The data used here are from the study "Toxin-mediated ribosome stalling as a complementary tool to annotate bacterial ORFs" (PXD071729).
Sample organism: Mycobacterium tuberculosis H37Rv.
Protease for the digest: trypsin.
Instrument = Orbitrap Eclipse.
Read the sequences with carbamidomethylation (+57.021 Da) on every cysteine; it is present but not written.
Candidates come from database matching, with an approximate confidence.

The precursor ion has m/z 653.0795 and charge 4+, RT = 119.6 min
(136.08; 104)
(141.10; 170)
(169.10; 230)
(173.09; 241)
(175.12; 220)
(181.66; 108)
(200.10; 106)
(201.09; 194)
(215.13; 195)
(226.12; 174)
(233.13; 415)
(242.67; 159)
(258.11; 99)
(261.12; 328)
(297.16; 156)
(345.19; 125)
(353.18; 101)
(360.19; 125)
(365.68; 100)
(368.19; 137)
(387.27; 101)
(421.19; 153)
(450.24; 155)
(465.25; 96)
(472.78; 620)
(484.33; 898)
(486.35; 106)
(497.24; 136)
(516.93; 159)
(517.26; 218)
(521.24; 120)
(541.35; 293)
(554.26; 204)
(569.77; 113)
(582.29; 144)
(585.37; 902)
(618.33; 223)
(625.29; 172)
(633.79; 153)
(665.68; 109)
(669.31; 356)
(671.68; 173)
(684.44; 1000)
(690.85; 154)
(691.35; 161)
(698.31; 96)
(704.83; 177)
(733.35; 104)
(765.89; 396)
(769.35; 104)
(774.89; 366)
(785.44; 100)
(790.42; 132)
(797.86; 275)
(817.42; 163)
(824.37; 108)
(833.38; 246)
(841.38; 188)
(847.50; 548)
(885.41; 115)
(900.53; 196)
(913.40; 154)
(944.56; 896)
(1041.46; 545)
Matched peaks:
y(1) +R: 175.12
y(3) +LV: 387.27
y(4) +P: 484.33
y(4)^2: 242.67
y(5) +T: 585.37
y(6) +V: 684.44
y(7) +Y: 847.50
y(8) +P: 944.56
y(8)^2: 472.78
b(10): 913.40
b(11) +Q: 1041.46
a(10): 885.41
int PA-28: 141.10
int PA: 169.10
int AE-28: 173.09
int AQ: 200.10
int AE: 201.09
int QP: 226.12
int PY-28: 233.13
int AEG: 258.11
int PY: 261.12
int AQP: 297.16
int PAPS: 353.18
int PYV: 360.19
int PAAQ: 368.19
int PAPSP: 450.24
int PPAAQ: 465.25
int PAGAAE: 497.24
immonium Y: 136.08
Putative IDs:
1) AEPAPSPPAAQPAGAAEGAPYVTPLVR plus an aluminium ion in place of three protons (+23.958 Da), site not determined: tentative, 40%
2) something else: tentative, 60%
Observed mass: 2608.289 Da